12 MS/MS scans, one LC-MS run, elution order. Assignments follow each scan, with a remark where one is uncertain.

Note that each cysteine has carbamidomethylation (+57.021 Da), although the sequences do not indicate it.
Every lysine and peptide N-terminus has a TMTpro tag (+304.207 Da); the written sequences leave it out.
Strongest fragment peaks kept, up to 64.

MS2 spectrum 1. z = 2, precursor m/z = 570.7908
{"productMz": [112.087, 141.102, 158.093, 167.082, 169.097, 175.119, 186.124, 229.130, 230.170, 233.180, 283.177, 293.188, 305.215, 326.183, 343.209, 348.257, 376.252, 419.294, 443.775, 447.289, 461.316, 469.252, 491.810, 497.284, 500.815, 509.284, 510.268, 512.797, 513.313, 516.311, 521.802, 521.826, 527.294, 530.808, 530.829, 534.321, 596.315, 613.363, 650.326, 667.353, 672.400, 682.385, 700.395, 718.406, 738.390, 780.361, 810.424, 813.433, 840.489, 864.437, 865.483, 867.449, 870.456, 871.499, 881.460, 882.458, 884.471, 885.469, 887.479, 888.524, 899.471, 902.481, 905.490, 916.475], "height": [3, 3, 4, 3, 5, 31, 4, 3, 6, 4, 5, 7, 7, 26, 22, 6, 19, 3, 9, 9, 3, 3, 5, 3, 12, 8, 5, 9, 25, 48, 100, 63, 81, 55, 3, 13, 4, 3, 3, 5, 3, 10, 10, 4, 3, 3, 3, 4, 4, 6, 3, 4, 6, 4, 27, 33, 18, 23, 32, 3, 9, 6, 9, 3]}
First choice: AAS[+79.9663]PSPAR
Certainty: 0.99
Formula: C39[13C]7H79N12[15N]2O17P
Precursor mass error: +0.8 ppm
Explained intensity: 48%
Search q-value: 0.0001
Observed mass: 1139.567 Da
Labelled peaks: 112.087 -> immonium R-NH3, 141.102 -> internal PA-CO, 158.093 -> y1-NH3, 169.097 -> internal PA, 175.119 -> y1, 229.130 -> y2-NH3, 305.215 -> tag ion, 326.183 -> y3-NH3, 343.209 -> y3, 348.257 -> a1, 376.252 -> b1, 419.294 -> a2, 447.289 -> b2, 509.284 -> y5-H2O, 510.268 -> y5-NH3, 516.311 -> b3-H3PO4, 521.802 -> precursor-H3PO4++, 527.294 -> y5, 596.315 -> y6-H3PO4, 613.363 -> b4-H3PO4, 667.353 -> y7-H3PO4, 700.395 -> b5-H3PO4, 780.361 -> b5-H2O

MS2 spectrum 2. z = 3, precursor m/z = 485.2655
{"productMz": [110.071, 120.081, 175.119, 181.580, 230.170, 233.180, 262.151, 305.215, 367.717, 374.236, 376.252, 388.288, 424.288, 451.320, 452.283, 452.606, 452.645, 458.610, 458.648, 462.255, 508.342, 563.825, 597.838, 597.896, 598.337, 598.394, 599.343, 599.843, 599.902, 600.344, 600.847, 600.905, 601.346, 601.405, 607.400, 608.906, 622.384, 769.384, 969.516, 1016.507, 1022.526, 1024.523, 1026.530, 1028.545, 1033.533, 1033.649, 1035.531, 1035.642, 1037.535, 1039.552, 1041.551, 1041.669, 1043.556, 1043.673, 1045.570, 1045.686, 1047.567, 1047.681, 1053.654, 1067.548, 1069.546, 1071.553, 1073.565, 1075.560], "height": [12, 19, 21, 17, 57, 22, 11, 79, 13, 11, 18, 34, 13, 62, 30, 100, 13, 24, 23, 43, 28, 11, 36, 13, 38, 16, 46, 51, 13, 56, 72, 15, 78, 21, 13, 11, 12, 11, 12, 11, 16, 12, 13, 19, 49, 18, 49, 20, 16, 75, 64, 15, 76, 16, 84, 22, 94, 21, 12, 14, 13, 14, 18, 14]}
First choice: FGS[+79.9663]RNGK
Certainty: 0.90
Formula: C48[13C]14H103N14[15N]4O19P
Precursor mass error: +0.8 ppm
Explained intensity: 18%
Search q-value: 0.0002
Observed mass: 1452.775 Da
Labelled peaks: 120.081 -> immonium F, 305.215 -> tag ion, 367.717 -> b4-H3PO4++, 424.288 -> a1, 451.320 -> y1, 452.283 -> b1, 452.606 -> precursor-H3PO4+++, 508.342 -> y2, 622.384 -> y3

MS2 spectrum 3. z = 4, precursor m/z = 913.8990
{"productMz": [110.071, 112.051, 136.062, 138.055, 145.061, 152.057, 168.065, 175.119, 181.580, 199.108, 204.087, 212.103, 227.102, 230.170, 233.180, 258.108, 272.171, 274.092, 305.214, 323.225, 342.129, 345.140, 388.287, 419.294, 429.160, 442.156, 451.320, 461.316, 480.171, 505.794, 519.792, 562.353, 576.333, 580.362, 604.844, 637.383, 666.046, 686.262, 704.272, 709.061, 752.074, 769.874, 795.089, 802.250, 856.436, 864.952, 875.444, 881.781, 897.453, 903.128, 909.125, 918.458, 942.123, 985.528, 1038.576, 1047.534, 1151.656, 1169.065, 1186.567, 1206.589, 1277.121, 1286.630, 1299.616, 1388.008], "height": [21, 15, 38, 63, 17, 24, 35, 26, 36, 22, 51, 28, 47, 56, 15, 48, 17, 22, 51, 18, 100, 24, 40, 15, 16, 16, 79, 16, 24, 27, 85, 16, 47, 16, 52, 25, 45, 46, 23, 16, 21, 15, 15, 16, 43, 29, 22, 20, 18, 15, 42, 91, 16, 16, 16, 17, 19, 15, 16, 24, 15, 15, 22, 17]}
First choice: RPGTQGHLGPEKEEEES[+79.9663]DGEPEDS[+79.9663]STS
Certainty: 0.40
Next best: RPGTQGHLGPEKEEEES[+79.9663]DGEPEDSS[+79.9663]TS (prob. 0.35); RPGTQGHLGPEKEEEES[+79.9663]DGEPEDSST[+79.9663]S (prob. 0.10)
Observed mass: 3651.567 Da
Labelled peaks, taking the likeliest candidate: 110.071 -> immonium H, 305.214 -> tag ion, 342.129 -> internal PED, 461.316 -> b1, 519.792 -> b7++, 576.333 -> b8++, 604.844 -> b9++, 666.046 -> b13+++, 704.272 -> y7-H3PO4, 709.061 -> b14+++, 752.074 -> b15+++, 795.089 -> b16+++, 802.250 -> y7, 1038.576 -> b7, 1151.656 -> b8

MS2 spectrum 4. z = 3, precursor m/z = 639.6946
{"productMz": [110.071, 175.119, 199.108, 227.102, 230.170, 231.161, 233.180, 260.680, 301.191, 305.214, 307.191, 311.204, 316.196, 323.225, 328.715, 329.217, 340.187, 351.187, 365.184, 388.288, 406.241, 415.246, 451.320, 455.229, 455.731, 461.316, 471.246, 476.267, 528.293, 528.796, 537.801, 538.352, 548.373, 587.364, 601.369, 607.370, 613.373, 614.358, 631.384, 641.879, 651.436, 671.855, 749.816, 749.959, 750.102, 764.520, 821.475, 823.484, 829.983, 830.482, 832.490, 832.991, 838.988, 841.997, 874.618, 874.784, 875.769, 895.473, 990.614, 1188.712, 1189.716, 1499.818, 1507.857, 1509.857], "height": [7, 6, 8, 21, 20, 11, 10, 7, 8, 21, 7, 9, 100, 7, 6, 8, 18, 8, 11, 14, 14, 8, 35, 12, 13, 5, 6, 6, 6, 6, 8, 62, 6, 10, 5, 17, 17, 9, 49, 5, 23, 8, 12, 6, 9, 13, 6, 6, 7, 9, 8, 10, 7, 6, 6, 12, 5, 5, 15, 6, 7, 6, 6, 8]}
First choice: RST[+79.9663]PTPELISK
Certainty: 0.90
Next best: RS[+79.9663]TPTPELISK (prob. 0.10)
Formula: C69[13C]14H144N17[15N]4O27P
Precursor mass error: -0.5 ppm
Explained intensity: 55%
Observed mass: 1916.062 Da
Labelled peaks, taking the likeliest candidate: 199.108 -> internal PT, 227.102 -> internal PE, 231.161 -> b1++, 305.214 -> tag ion, 316.196 -> b3-H3PO4++, 340.187 -> internal PEL, 365.184 -> b3++, 415.246 -> b5-H3PO4++, 451.320 -> y1, 455.229 -> b5-H2O++, 455.731 -> b5-H2O++ M+1, 461.316 -> b1, 528.293 -> b7-H3PO4++, 528.796 -> b7-H3PO4++ M+1, 538.352 -> y2, 631.384 -> b3-H3PO4, 651.436 -> y3, 764.520 -> y4, 990.614 -> y6, 1188.712 -> y8, 1189.716 -> y8 M+1

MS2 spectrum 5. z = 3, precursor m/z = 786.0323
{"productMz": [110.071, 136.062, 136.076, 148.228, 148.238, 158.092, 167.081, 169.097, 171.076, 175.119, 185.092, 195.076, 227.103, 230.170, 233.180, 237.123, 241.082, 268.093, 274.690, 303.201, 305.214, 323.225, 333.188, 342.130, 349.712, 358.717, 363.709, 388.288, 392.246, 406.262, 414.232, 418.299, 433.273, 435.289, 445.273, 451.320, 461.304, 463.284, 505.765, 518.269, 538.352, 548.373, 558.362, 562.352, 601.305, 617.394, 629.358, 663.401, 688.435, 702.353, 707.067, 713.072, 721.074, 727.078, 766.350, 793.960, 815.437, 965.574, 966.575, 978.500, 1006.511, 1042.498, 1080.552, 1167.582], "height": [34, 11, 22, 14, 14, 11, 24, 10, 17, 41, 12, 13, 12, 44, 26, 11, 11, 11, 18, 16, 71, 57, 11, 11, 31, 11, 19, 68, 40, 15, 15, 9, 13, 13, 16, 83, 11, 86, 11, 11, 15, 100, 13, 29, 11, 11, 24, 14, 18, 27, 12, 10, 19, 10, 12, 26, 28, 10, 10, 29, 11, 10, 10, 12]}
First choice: SAPS[+79.9663]PTSNSTYLTM[+15.9949]NAASR
Certainty: 0.90
Formula: C88[13C]7H156N25[15N]2O38PS
Precursor mass error: +0.5 ppm
Explained intensity: 32%
Observed mass: 2355.075 Da
Labelled peaks: 136.076 -> immonium Y, 158.092 -> y1-NH3, 175.119 -> y1, 305.214 -> tag ion, 333.188 -> y3, 392.246 -> b1, 435.289 -> a2, 445.273 -> b2-H2O, 463.284 -> b2, 518.269 -> y5, 601.305 -> y6-CH4SO, 629.358 -> b4-H3PO4, 702.353 -> y7-CH4SO, 766.350 -> y7, 815.437 -> y8-CH4SO, 978.500 -> y9-CH4SO, 1042.498 -> y9

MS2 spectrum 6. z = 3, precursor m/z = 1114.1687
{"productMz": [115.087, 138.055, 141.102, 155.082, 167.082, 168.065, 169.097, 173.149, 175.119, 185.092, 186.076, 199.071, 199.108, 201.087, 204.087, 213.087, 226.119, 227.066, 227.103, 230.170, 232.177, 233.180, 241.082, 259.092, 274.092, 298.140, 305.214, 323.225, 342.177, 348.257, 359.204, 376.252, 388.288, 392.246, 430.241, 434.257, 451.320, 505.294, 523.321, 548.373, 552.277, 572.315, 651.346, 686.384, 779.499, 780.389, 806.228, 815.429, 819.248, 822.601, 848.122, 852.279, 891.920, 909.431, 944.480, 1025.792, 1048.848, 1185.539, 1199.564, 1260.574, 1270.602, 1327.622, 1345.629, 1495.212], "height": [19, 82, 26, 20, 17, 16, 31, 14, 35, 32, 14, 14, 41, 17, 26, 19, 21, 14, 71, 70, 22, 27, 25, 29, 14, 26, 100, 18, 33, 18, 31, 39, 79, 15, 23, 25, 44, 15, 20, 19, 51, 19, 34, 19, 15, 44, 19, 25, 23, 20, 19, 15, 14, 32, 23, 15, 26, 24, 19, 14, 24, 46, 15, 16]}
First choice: AFYGS[+79.9663]EEDEAKGAGS[+79.9663]EETAAAAAPSR
Certainty: 0.99
Formula: C123[13C]14H214N32[15N]4O56P2
Precursor mass error: +0.4 ppm
Explained intensity: 28%
Observed mass: 3339.484 Da
Labelled peaks: 175.119 -> y1, 305.214 -> tag ion, 342.177 -> y3-NH3, 348.257 -> a1, 359.204 -> y3, 376.252 -> b1, 430.241 -> y4, 523.321 -> b2, 572.315 -> y6, 686.384 -> b3, 815.429 -> y9, 944.480 -> y10, 1185.539 -> b8-H3PO4, 1199.564 -> y13-H3PO4, 1270.602 -> y14-H3PO4, 1327.622 -> y15-H3PO4

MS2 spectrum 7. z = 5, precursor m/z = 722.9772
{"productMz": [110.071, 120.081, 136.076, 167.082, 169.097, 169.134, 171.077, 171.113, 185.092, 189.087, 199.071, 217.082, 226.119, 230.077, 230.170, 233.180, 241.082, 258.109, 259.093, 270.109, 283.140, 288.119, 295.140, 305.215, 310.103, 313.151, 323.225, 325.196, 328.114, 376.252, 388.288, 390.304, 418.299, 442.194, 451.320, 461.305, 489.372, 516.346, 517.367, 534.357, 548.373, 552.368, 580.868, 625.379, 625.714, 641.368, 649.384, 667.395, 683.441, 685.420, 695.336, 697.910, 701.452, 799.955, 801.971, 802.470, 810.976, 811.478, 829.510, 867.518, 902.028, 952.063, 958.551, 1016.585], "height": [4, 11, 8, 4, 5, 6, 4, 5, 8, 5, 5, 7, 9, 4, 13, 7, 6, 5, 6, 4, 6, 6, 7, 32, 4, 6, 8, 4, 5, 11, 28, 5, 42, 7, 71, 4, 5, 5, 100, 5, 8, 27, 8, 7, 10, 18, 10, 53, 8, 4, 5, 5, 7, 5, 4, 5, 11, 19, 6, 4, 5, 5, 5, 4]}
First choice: LVPSQEETKLS[+79.9663]VEESEAAGDGVDTK
Certainty: 0.60
Next best: LVPSQEET[+79.9663]KLSVEESEAAGDGVDTK (prob. 0.15); LVPSQEETKLSVEES[+79.9663]EAAGDGVDTK (prob. 0.15)
Observed mass: 3609.850 Da
Labelled peaks, taking the likeliest candidate: 167.082 -> internal PS-H2O, 185.092 -> internal PS, 189.087 -> internal ES-CO, 199.071 -> internal ES-H2O, 217.082 -> internal ES, 230.077 -> internal GDG, 241.082 -> internal EE-H2O, 258.109 -> internal QE, 259.093 -> internal EE, 270.109 -> internal SEA-H2O, 288.119 -> internal SEA, 295.140 -> internal PSQ-H2O, 305.215 -> tag ion, 313.151 -> internal PSQ, 325.196 -> y3-H2O++, 390.304 -> a1, 418.299 -> b1, 442.194 -> internal PSQE, 451.320 -> y1, 489.372 -> a2, 517.367 -> b2, 534.357 -> y2-H2O, 552.368 -> y2, 649.384 -> y3-H2O, 667.395 -> y3, 683.441 -> b4-H2O, 701.452 -> b4, 801.971 -> b9-H2O++, 802.470 -> b9-NH3++, 810.976 -> b9++, 811.478 -> b9++ M+1, 829.510 -> b5, 867.518 -> b10++, 902.028 -> b11-H3PO4++, 958.551 -> b6

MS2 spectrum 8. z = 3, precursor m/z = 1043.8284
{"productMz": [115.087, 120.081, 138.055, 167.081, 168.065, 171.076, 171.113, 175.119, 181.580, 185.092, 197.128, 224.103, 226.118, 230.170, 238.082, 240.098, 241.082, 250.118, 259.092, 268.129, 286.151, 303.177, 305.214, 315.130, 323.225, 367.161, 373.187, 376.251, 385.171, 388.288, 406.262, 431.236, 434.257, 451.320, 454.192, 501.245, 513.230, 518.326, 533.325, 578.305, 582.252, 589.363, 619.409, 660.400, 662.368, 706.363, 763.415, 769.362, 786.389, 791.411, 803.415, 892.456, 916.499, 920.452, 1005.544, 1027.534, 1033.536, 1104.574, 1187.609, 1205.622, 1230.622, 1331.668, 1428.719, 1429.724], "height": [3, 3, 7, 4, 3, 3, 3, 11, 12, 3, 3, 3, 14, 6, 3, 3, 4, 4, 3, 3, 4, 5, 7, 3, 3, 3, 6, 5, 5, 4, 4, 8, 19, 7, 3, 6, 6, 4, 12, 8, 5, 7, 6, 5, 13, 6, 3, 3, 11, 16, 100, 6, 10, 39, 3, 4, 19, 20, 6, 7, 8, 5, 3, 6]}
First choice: EVEEELATSGGQS[+79.9663]PTGEQIPQFQQR
Certainty: 0.85
Next best: EVEEELATS[+79.9663]GGQSPTGEQIPQFQQR (prob. 0.10)
Formula: C123[13C]7H207N34[15N]2O51P
Precursor mass error: +0.3 ppm
Explained intensity: 77%
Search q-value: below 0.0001
Observed mass: 3128.463 Da
Labelled peaks, taking the likeliest candidate: 120.081 -> immonium F, 175.119 -> y1, 226.118 -> internal PQ, 241.082 -> internal EE-H2O, 259.092 -> internal EE, 286.151 -> y2-NH3, 303.177 -> y2, 305.214 -> tag ion, 315.130 -> internal GEQ, 373.187 -> internal PQF, 385.171 -> internal PTGE, 406.262 -> a1, 431.236 -> y3, 434.257 -> b1, 501.245 -> internal PQFQ, 513.230 -> internal PTGEQ, 533.325 -> b2, 578.305 -> y4, 662.368 -> b3, 706.363 -> y5, 763.415 -> a4, 786.389 -> y6-NH3, 791.411 -> b4, 803.415 -> y6, 892.456 -> a5, 916.499 -> y7, 920.452 -> b5, 1005.544 -> a6, 1027.534 -> y8-NH3, 1033.536 -> b6, 1104.574 -> b7, 1187.609 -> b8-H2O, 1205.622 -> b8, 1230.622 -> y10, 1331.668 -> y11, 1428.719 -> y12

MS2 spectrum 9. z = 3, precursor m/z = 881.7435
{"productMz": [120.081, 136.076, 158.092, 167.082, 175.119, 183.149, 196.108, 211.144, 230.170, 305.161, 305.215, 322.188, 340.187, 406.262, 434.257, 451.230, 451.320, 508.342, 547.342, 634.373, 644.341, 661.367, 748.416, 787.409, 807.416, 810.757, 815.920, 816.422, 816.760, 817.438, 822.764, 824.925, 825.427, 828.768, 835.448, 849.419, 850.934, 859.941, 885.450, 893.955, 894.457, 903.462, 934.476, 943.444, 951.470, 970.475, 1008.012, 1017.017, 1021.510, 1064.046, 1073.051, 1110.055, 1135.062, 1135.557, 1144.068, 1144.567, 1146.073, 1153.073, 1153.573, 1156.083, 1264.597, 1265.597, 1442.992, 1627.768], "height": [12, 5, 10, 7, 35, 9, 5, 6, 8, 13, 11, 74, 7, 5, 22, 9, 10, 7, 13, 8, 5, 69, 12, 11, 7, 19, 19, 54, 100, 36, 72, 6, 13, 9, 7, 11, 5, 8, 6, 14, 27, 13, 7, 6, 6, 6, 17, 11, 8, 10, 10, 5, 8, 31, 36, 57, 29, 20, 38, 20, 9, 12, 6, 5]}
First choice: ELSNS[+79.9663]PLRENSFGS[+79.9663]PLEFR
Certainty: 0.98
Formula: C103[13C]7H174N28[15N]2O41P2
Precursor mass error: -0.6 ppm
Explained intensity: 38%
Observed mass: 2642.209 Da
Labelled peaks: 120.081 -> immonium F, 158.092 -> y1-NH3, 175.119 -> y1, 305.161 -> y2-NH3, 305.215 -> tag ion, 322.188 -> y2, 340.187 -> internal PLE, 406.262 -> a1, 434.257 -> b1, 451.230 -> y3, 547.342 -> b2, 634.373 -> b3, 644.341 -> y5-NH3, 661.367 -> y5, 748.416 -> b4, 787.409 -> y7-H3PO4, 815.920 -> y14-H3PO4++, 817.438 -> b5-H3PO4, 934.476 -> y8-H3PO4, 1021.510 -> y9-H3PO4, 1135.557 -> y10-H3PO4, 1264.597 -> y11-H3PO4, 1265.597 -> y11-H3PO4 M+1

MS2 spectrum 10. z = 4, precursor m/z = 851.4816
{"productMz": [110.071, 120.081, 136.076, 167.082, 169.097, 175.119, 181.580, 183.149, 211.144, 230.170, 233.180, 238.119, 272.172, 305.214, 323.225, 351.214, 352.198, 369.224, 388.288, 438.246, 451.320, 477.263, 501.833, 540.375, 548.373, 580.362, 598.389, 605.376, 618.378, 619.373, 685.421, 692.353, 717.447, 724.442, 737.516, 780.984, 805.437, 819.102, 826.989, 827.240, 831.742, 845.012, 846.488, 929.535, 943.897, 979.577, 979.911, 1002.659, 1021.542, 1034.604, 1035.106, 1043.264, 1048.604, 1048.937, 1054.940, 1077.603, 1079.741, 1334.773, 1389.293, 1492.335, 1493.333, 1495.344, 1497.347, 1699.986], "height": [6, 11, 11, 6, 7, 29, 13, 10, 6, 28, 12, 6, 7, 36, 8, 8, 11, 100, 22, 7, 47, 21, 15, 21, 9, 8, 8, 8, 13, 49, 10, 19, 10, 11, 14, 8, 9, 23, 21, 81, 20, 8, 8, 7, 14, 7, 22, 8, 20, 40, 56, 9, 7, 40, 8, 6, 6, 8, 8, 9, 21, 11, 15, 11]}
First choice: GDTNIKPILQVINIRPITTGNS[+79.9663]PPR
Certainty: 0.90
Formula: C135[13C]14H255N38[15N]4O45P
Precursor mass error: -2.1 ppm
Explained intensity: 49%
Observed mass: 3401.897 Da
Labelled peaks: 175.119 -> y1, 272.172 -> y2, 305.214 -> tag ion, 351.214 -> y3-H2O, 352.198 -> y3-NH3, 369.224 -> y3, 438.246 -> y4-H3PO4, 477.263 -> b2, 619.373 -> b6++, 692.353 -> b4, 724.442 -> b8++, 780.984 -> b9++, 805.437 -> b5, 826.989 -> precursor-H3PO4++++, 827.240 -> precursor-H3PO4++++ M+1, 845.012 -> b10++, 929.535 -> y17-H3PO4++, 1021.542 -> y10-H3PO4, 1034.604 -> y19-H3PO4++, 1035.106 -> y19-H3PO4++ M+1

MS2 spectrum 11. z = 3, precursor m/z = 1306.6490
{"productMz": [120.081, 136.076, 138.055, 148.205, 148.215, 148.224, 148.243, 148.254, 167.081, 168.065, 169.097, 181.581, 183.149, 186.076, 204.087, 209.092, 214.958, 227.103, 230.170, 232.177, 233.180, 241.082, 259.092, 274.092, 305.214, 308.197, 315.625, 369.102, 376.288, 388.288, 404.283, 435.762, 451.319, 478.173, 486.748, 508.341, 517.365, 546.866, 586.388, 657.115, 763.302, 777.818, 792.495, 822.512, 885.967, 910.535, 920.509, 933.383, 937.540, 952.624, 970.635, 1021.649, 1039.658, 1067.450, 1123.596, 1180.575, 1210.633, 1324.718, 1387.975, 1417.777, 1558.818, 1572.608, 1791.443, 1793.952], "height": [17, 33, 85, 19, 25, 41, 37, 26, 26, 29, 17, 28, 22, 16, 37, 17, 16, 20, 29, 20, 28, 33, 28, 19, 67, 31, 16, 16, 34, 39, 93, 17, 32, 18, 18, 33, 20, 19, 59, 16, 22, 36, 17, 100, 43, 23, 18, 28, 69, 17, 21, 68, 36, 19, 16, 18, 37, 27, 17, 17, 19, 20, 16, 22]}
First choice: VLS[+79.9663]PLRSPPLIGSESAYES[+79.9663]FLSADDKASGR
Certainty: 0.30
Next best: VLSPLRS[+79.9663]PPLIGSESAYES[+79.9663]FLSADDKASGR (prob. 0.15); VLS[+79.9663]PLRSPPLIGSESAY[+79.9663]ESFLSADDKASGR (prob. 0.15); VLS[+79.9663]PLRSPPLIGS[+79.9663]ESAYESFLSADDKASGR (prob. 0.05)
Observed mass: 3916.925 Da
Labelled peaks, taking the likeliest candidate: 120.081 -> immonium F, 136.076 -> immonium Y, 305.214 -> tag ion, 308.197 -> internal PPL, 376.288 -> a1, 404.283 -> b1, 517.365 -> b2, 586.388 -> b3-H3PO4, 822.512 -> y5, 910.535 -> b15-H3PO4++, 920.509 -> y6-NH3, 937.540 -> y6, 952.624 -> b6-H3PO4, 1039.658 -> b7-H3PO4, 1123.596 -> y8, 1210.633 -> y9

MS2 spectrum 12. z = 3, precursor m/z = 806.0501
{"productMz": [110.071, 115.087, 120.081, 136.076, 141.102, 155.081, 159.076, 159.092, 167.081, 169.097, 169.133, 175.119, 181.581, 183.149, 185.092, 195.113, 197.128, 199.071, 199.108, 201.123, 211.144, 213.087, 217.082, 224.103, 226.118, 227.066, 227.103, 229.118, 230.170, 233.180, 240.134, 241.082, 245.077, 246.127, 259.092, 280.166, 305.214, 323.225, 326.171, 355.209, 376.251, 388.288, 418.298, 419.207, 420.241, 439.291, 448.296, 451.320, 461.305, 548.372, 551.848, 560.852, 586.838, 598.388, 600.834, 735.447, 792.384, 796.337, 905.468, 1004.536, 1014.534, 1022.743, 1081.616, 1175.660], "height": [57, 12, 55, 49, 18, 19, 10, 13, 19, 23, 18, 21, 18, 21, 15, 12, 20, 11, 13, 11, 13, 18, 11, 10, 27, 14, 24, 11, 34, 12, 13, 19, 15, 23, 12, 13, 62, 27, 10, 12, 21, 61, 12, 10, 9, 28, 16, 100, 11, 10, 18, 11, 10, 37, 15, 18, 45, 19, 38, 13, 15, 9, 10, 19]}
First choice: DEWGLVAPIS[+79.9663]PGPLT[+79.9663]PM[+15.9949]R
Certainty: 0.90
Formula: C96[13C]7H165N23[15N]2O35P2S
Precursor mass error: +0.5 ppm
Explained intensity: 16%
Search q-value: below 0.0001
Observed mass: 2415.128 Da
Labelled peaks: 159.092 -> immonium W, 175.119 -> y1, 305.214 -> tag ion, 355.209 -> y3-CH4SO, 419.207 -> y3, 420.241 -> b1, 792.384 -> b4, 905.468 -> b5, 1004.536 -> b6

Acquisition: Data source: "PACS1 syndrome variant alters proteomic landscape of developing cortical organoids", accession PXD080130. Organism: Homo sapiens. Recorded for this sample: material: cortical organoids. The protease used was trypsin. Acquisition details: instrument Orbitrap Fusion Lumos, fragmentation HCD.